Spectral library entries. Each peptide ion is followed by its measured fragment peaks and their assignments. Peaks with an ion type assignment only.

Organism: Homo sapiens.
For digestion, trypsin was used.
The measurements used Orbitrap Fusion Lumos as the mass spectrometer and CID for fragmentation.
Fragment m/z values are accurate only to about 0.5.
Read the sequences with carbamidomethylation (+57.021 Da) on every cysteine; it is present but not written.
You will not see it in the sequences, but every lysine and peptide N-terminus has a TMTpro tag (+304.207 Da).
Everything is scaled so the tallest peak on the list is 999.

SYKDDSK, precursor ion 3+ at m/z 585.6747
    392.31, 76 b1
    538.42, 675 y2
    539.45, 72 y2 13C
    551.81, 840 b4(2+)
    579.99, 180 p-18(3+)
    609.40, 999 b5(2+)
    653.48, 302 y3
    1217.72, 86 b5
Certainty: 85%

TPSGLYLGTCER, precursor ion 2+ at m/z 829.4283
    406.37, 312 b1
    622.31, 67 y5
    760.49, 75 b5
    820.51, 233 p-18(2+)
    898.53, 67 y7
    923.54, 97 b6
    1036.61, 95 b7
    1068.56, 63 y9
    1093.76, 49 b8
    1252.69, 999 y11
    1253.69, 381 y11 13C
    1483.81, 49 b11
Certainty: 99%

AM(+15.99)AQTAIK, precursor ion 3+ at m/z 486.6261
    282.83, 33 y2(2+)
    361.77, 39 b4(2+)
    368.85, 38 y4(2+)
    403.33, 71 b5-18(2+)
    412.27, 200 b5(2+)
    438.94, 999 b6-18(2+)
    447.85, 630 b6(2+)
    451.39, 719 y1
    452.34, 90 y1 13C
    480.64, 584 p-18(3+)
    504.38, 726 b7(2+)
    564.44, 566 y2
    565.44, 109 y2 13C
    635.56, 73 y3
    722.50, 36 b4
    736.52, 35 y4
    894.59, 59 b6
Certainty: 98%